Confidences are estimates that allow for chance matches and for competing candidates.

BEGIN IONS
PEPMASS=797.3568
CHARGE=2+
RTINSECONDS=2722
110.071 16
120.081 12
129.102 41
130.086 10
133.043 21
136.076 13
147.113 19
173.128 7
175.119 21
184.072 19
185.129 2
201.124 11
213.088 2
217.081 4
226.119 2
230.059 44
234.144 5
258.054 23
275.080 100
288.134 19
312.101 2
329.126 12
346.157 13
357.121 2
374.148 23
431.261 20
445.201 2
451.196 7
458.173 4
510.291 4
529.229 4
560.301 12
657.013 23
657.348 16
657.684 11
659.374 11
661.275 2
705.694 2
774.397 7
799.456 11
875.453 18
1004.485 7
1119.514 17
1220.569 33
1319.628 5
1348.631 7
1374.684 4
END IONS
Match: C[+57.0215]NVTDETDVENAVK (secure)
PTMs: carbamidomethylation on C1; Elemental formula: C63H104N18O28S; Calculated monoisotopic mass: 1592.6988 Da; Mass error: +0.1 ppm; Matched intensity: 61%; Backbone bonds with an ion: 10 of 13; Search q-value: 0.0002; Measured neutral mass: 1592.699 Da; Order not shown by the fragments: C1-N2, N11-V13
Assignments:
y1: 147.113
y4: 431.261
y5: 560.301
y6: 659.374
y7: 774.397
y8: 875.453
y9: 1004.485
y10: 1119.514
y11: 1220.569
y12: 1319.628
b2: 275.080
b3: 374.148
y1-18: 129.102
y1-17: 130.086
b2-17: 258.054
b3-17: 357.121
b4-17: 458.173
a1: 133.043
a3: 346.157
internal-VT-28: 173.128
internal-VT: 201.124
internal-TD: 217.081

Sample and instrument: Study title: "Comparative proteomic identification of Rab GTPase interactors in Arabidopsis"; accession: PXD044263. Sample from Arabidopsis thaliana. Sample conditions: strain: Col-0; material: roots; treatment: naphthyl acetic acid; dose: 5 µM; time: 3 days after treatment (17 days growth); medium: 0.3x Murashige and Skoog, 1% sucrose, liquid; extract: anti-GFP co-immunoprecipitation of crosslinked microsomes. Proteolysis: trypsin. Instrument | Q Exactive.